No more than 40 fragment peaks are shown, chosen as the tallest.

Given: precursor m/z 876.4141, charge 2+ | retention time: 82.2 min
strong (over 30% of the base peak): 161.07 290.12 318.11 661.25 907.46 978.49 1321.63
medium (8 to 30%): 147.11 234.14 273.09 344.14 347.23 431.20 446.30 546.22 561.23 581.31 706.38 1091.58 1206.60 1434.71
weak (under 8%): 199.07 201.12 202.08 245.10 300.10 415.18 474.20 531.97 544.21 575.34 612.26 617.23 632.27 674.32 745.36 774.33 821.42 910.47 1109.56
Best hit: [Carbamidomethyl]-MEIDDLASNMEVISK
Match confidence: tentative, 60%
Not ruled out: ME[Carbamidomethyl]IDDLASNMEVISK (speculative, 5%); M[Carbamidomethyl]EIDDLASNMEVISK (speculative, 5%)
Measured neutral mass: 1750.814 Da
Ions assigned under the best match:
  147.11 y1+
  234.14 y2+
  347.23 y3+
  446.30 y4+
  575.34 y5+
  706.38 y6+
  907.46 y8+
  978.49 y9+
  1091.58 y10+
  1206.60 y11+
  1321.63 y12+
  1434.71 y13+
  318.11 b2+
  431.20 b3+
  546.22 b4+
  661.25 b5+
  774.33 b6+
  300.10 b2-H2O+
  161.07 a1+
  290.12 a2+
  201.12 int IS
  202.08 int SN
  344.14 int IDD
  415.18 int DDLA
  474.20 int NMEV

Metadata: Taxonomy: Mus musculus. Sample conditions: material: soleus muscle fiber sarcoplasm, laser-microdissected; extract: tryptic digest. Proteins were cut into peptides with trypsin. Instrument | Q Exactive.